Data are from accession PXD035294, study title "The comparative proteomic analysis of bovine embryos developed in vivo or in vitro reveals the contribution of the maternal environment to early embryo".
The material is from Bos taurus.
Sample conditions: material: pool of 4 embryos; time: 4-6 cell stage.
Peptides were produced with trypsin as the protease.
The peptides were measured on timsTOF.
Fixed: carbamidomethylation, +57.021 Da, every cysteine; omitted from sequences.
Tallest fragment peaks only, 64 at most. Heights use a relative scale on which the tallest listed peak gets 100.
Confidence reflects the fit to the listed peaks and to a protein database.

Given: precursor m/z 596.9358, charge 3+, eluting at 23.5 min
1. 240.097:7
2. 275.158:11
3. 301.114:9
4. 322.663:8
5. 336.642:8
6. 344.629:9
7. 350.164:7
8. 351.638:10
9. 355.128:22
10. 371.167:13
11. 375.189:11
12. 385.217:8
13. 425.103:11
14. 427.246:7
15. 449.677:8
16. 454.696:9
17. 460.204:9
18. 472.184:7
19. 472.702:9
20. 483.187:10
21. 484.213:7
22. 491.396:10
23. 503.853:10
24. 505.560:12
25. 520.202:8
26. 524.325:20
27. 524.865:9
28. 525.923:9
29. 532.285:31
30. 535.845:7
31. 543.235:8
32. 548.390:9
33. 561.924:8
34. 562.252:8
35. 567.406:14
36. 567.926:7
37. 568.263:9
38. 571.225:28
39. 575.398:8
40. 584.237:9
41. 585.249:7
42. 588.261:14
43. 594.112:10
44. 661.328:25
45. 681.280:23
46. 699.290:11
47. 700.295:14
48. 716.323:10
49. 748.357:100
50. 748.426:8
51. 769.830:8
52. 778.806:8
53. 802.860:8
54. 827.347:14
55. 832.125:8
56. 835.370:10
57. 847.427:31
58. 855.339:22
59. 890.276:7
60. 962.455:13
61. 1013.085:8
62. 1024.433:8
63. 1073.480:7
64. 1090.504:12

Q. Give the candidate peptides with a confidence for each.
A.
- SPEEQQQDVSEFTHK [0.99]

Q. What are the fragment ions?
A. 385.217 (y3), 532.285 (y4), 567.926 (y14³⁺), 568.263 (y14³⁺ M+1), 661.328 (y5), 681.280 (b6-H2O), 699.290 (b6), 748.357 (y6), 802.860 (y13²⁺), 827.347 (b7), 847.427 (y7), 962.455 (y8), 1073.480 (y9-NH3), 1090.504 (y9)